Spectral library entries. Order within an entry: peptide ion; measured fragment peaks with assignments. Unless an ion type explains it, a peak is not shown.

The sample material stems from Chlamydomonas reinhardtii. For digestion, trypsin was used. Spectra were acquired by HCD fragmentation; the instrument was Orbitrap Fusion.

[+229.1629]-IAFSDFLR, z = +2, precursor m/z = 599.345
120.081 78 "immonium F"
175.119 57 "y1"
230.170 79 "cleaved tag"
343.256 29 "b1"
414.288 20 "b2"
435.271 55 "y3"
763.416 100 "b5"
855.442 41 "y7"
910.493 37 "b6"
Posterior probability: 0.95

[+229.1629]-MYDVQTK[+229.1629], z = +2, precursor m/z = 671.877
230.170 93 "cleaved tag"
333.215 18 "a1"
361.211 39 "b1"
376.275 36 "y1"
477.323 31 "y2"
524.276 22 "b2"
588.356 6 "y3-17"
605.382 35 "y3"
639.299 100 "b3"
662.869 18 "prec-18^2"
663.368 20 "prec-17^2"
704.451 71 "y4"
738.371 26 "b4"
819.477 30 "y5"
838.432 6 "a5"
866.427 32 "b5"
982.542 57 "y6"
Posterior probability: 0.99

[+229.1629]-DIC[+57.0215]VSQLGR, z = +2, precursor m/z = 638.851
158.093 10 "y1-17"
175.119 30 "y1"
215.114 14 "y2-17"
230.171 40 "cleaved tag"
232.141 7 "y2"
328.198 11 "y3-17"
345.195 47 "b1"
430.289 10 "a2"
458.284 20 "b2"
560.315 14 "y5"
618.313 44 "b3"
629.840 25 "prec-18^2"
630.337 27 "prec-17^2"
659.384 15 "y6"
689.382 9 "a4"
717.382 40 "b4"
786.407 12 "b5-18"
804.414 31 "b5"
819.416 34 "y7"
914.467 13 "b6-18"
932.490 100 "y8"
1045.558 15 "b7"
1084.567 10 "b8-18"
1102.577 17 "b8"
Posterior probability: 0.99

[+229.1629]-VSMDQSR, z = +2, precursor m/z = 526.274
101.071 8 "immonium Q"
112.086 9 "immonium R-17"
158.092 20 "y1-17"
175.119 48 "y1"
230.170 56 "cleaved tag"
245.124 8 "y2-17"
301.242 12 "a1"
329.237 22 "b1"
390.210 65 "y3"
416.268 9 "b2"
517.273 23 "prec-18^2"
517.773 25 "prec-18^2 13C"
547.307 12 "b3"
662.340 100 "b4"
723.311 33 "y6"
790.397 21 "b5"
877.420 21 "b6"
Posterior probability: 0.98